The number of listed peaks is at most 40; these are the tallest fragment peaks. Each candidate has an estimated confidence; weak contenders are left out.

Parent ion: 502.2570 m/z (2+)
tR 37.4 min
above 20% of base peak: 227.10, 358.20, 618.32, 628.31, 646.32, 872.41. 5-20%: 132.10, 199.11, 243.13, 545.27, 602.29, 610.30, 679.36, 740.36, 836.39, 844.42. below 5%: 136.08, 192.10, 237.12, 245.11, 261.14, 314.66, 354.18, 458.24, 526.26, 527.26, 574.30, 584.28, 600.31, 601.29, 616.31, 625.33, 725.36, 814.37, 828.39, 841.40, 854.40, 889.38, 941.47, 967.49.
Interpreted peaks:
ion	m/z
y1	132.10
internal TP	199.11
internal PE	227.10
y2-H2O	243.13
y2	261.14
b6-H2O^2	314.66
y3	358.20
b4	458.24
b5-H2O	527.26
b5	545.27
a6	618.32
b6-H2O	628.31
b6	646.32
b7-H2O	725.36
a8	844.42
b8-H2O	854.40
b8	872.41
First choice: REATSTPEI
Match confidence: high, 95%
Elemental formula: C41H70N12O17 | Calculated mass: 1002.4982 Da | Precursor error: +1.3 ppm | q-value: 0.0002 | Protein match: E3 ubiquitin-protein ligase RNF4 (RNF4, P78317) | Position in protein: 21-29 | Species: Homo sapiens
Probably co-isolated: YTDVSTRY (2+), giving y4 526.26, y5 625.33, y6 740.36, y7 841.40

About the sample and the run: The sample derives from Homo sapiens. Sample conditions: material: primary tumor tissue (large intestine); clinical group: mucinous adenocarcinoma; extract: HLA class I peptides (W6/32 immunoprecipitation). Protease treatment was omitted before the peptides were measured. Acquired on Orbitrap Ascend.